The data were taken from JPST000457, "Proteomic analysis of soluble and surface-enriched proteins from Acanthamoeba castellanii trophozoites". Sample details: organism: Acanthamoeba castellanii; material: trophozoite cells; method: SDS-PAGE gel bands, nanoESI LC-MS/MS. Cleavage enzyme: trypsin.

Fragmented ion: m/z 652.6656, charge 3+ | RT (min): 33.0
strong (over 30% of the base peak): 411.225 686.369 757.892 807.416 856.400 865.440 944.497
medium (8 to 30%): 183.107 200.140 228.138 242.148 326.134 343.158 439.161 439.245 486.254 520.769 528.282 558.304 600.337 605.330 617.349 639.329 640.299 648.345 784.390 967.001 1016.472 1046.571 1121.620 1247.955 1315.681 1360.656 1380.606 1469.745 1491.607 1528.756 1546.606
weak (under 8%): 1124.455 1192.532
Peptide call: not identified
Observed mass: 1954.975 Da